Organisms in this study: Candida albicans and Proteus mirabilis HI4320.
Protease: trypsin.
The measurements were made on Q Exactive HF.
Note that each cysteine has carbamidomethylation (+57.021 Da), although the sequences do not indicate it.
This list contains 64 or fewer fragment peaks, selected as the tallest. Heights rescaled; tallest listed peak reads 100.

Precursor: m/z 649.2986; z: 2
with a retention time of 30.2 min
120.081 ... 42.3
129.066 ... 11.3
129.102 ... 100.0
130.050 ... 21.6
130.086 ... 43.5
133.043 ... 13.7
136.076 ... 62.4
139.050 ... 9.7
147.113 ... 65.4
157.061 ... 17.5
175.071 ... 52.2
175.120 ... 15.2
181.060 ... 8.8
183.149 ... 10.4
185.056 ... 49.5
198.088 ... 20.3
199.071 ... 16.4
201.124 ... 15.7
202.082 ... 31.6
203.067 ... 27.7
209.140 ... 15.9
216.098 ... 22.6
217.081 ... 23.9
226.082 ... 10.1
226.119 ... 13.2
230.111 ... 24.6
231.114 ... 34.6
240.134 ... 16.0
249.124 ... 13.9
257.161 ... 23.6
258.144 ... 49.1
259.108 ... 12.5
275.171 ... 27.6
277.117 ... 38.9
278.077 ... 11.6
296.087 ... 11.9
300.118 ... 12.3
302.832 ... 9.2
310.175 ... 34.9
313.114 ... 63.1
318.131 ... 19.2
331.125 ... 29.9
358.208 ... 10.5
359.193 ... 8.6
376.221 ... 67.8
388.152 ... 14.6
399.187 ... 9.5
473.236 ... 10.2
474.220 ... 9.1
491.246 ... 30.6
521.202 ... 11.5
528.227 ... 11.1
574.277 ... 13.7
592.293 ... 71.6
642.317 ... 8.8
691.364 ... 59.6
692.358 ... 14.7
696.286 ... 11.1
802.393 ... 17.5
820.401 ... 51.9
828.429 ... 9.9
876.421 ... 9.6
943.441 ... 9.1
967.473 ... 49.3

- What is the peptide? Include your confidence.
  1. DSQFEVTDTQK	99%

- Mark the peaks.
  120.08 → imm(F)
129.10 → y1-H2O
130.09 → y1-NH3
147.11 → y1
175.07 → a2
185.06 → b2-H2O
198.09 → int(SQ-H2O)
199.07 → int(TD-H2O)
201.12 → int(VT)
203.07 → b2
216.10 → int(SQ)
217.08 → int(TD)
230.11 → int(TQ)
249.12 → int(FE-CO)
257.16 → y2-H2O
258.14 → y2-NH3
259.11 → int(FE-H2O)
275.17 → y2
277.12 → int(FE)
300.12 → int(TDT-H2O)
313.11 → b3-H2O
318.13 → int(TDT)
331.13 → b3
358.21 → y3-H2O
359.19 → y3-NH3
376.22 → y3
473.24 → y4-H2O
474.22 → y4-NH3
491.25 → y4
592.29 → y5
691.36 → y6
802.39 → y7-H2O
820.40 → y7
967.47 → y8

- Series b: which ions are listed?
  b2 and b3.

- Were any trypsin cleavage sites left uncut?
  Missed cleavages: none.

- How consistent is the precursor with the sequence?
  Referenced to the computed m/z of 649.2990, the error is -0.6 ppm.

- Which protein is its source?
  Alanine--tRNA ligase (alaS, B4EUV7, Proteus mirabilis), residues 516 to 526.